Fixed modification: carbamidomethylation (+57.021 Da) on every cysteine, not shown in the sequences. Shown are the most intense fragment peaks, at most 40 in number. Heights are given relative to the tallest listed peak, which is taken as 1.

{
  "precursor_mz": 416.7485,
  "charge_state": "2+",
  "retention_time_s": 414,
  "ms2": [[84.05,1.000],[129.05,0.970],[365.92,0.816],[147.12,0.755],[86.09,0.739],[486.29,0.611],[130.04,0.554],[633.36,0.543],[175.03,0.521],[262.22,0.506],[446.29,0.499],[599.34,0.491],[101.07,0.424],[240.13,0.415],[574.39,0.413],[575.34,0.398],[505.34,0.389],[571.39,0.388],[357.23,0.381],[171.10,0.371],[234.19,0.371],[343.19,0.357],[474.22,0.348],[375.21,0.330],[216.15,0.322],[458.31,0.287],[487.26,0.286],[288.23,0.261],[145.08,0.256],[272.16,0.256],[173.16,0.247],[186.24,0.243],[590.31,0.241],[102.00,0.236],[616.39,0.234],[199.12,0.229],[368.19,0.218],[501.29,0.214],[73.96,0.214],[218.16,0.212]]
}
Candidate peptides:
#1 SSSIAVLR | 0.80
#2 RETVISK | 0.10
The fragments do not clearly separate these candidates.
Marked peaks for the leading candidate: 86.09 [L/I immonium], 147.12 [a2], 175.03 [y1 or b2], 234.19 [a3], 262.22 [b3], 288.23 [y2], 375.21 [b4], 446.29 [b5], 458.31 [y4], 571.39 [y5]

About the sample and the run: Sampled organism(s): Homo sapiens. Protein digestion was performed with trypsin. Spectra were recorded on Orbitrap Eclipse using HCD fragmentation. Low-resolution MS/MS; allow 0.5 m/z on fragment masses.